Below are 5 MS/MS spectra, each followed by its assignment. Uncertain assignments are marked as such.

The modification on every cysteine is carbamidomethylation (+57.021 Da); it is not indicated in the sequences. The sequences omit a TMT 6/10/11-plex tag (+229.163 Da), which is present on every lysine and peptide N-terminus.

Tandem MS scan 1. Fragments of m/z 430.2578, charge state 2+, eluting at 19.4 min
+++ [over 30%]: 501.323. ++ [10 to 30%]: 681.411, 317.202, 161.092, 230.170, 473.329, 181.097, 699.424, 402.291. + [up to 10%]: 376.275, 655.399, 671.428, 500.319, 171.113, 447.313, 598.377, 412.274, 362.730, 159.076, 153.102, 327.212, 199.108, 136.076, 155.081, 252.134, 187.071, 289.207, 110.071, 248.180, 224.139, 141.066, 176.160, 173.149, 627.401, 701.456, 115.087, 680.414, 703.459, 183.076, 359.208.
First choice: SLAPTAA
Confidence: leaning, 70%
Lower-ranked matches: something else - doubtful, 30%
Measured neutral mass: 858.501 Da
Fragment assignments: y(2) = 161.092, PT-CO internal = 171.113, PT-H2O internal = 181.097, PT internal = 199.108, tag ion = 230.170, a(1) = 289.207, b(1) = 317.202, a(2) = 402.291, b(2)-H2O = 412.274, a(3) = 473.329, b(3) = 501.323, b(4) = 598.377, a(5) = 671.428, b(5)-H2O = 681.411, b(5) = 699.424

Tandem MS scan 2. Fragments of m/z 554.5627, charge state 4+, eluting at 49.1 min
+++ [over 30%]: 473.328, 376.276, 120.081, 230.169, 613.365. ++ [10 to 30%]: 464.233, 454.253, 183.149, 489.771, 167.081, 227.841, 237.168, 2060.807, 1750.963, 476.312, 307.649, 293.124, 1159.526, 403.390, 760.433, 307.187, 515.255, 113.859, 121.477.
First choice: FVHFFAPDNLDPIPK
Confidence: confident, 99%
Lower-ranked matches: none
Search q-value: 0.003 | Measured neutral mass: 2214.222 Da | Order taken from the database: F1-H3, P7-I13
Fragment assignments: immonium F = 120.081, tag ion = 230.169, y(2)++ = 237.168, b(3)++ = 307.187, y(1) = 376.276, b(5)++ = 454.253, y(2) = 473.328, b(6)++ = 489.771, b(3) = 613.365, b(4) = 760.433

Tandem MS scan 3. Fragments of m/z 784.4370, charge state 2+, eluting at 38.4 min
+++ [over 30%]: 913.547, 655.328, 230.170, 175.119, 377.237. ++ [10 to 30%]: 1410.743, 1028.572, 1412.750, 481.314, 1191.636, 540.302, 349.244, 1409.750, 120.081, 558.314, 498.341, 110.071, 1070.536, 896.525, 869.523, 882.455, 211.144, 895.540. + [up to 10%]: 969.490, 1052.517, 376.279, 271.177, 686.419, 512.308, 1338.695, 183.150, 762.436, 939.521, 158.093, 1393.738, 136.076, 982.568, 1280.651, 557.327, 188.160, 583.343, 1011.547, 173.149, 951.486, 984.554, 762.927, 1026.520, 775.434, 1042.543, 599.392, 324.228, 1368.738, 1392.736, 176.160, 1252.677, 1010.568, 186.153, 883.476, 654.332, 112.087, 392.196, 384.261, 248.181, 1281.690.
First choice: FYN[Deamidated]QVSTPLLR
Confidence: confident, 99%
Lower-ranked matches: none
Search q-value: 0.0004 | Measured neutral mass: 1566.859 Da | Order taken from the database: Q4-V5, P8-L10
Fragment assignments: immonium R-NH3 = 112.087, immonium F = 120.081, immonium Y = 136.076, y(1)-NH3 = 158.093, y(1) = 175.119, PL-CO internal = 183.150, PL internal = 211.144, tag ion = 230.170, y(2)-NH3 = 271.177, PLL internal = 324.228, a(1) = 349.244, b(1) = 377.237, y(3)-NH3 = 384.261, y(4)-NH3 = 481.314, y(4) = 498.341, a(2) = 512.308, b(2) = 540.302, y(5) = 599.392, b(3) = 655.328, y(6) = 686.419, p-H2O++ = 775.434, b(5) = 882.455, y(8)-H2O = 895.540, y(8)-NH3 = 896.525, y(8) = 913.547, b(6) = 969.490, y(9)-H2O = 1010.568, y(9)-NH3 = 1011.547, y(9) = 1028.572, a(7) = 1042.543, b(7)-H2O = 1052.517, b(7) = 1070.536, y(10) = 1191.636

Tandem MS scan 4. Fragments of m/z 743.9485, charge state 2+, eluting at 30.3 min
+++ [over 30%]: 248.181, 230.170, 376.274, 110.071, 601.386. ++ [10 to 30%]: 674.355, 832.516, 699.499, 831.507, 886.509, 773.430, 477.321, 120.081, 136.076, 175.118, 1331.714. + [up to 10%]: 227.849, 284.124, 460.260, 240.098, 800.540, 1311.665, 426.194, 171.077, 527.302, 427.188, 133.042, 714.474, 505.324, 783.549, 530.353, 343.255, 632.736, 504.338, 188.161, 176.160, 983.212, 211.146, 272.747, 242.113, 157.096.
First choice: TEVN[Deamidated]VLPGAK
Confidence: fairly confident, 95%
Lower-ranked matches: none
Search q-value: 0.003 | Measured neutral mass: 1485.882 Da | Order taken from the database: T1-E2, V3-N4, G8-A9
Fragment assignments: tag ion = 230.170, y(1) = 376.274, b(2) = 460.260, y(3) = 504.338, y(4) = 601.386, b(4) = 674.355, y(5) = 714.474, b(5) = 773.430, b(6) = 886.509

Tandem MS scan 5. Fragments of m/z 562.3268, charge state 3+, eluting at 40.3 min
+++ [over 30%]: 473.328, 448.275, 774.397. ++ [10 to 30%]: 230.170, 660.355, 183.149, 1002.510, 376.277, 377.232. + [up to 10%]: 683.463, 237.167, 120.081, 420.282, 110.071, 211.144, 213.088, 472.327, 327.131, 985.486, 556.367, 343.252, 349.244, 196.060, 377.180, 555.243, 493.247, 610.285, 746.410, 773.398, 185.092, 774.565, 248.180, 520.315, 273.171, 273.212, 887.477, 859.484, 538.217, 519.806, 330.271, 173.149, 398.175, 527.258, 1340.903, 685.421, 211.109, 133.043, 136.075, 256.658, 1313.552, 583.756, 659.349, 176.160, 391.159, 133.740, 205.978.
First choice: FAPDNLDPIPK
Confidence: confident, 99%
Lower-ranked matches: none
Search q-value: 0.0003 | Measured neutral mass: 1683.959 Da | Order taken from the database: F1-A2, P3-D4, P8-I9
Fragment assignments: immonium F = 120.081, PI-CO internal = 183.149, PD-CO internal = 185.092, PI internal = 211.144, PD internal = 213.088, tag ion = 230.170, y(2)++ = 237.167, PDN internal = 327.131, a(1) = 349.244, y(1) = 376.277, a(2) = 420.282, b(2) = 448.275, y(2) = 473.328, PDNLD internal = 555.243, b(4) = 660.355, y(4) = 683.463, b(5) = 774.397, a(6) = 859.484, b(6) = 887.477, b(7)-NH3 = 985.486, b(7) = 1002.510

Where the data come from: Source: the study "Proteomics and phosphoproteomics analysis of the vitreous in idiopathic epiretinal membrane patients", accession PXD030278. The origin of the sample is Homo sapiens. Recorded for this sample: material: vitreous humor. The proteins underwent trypsin digestion. Spectra from Orbitrap Exploris 480, fragmentation method HCD.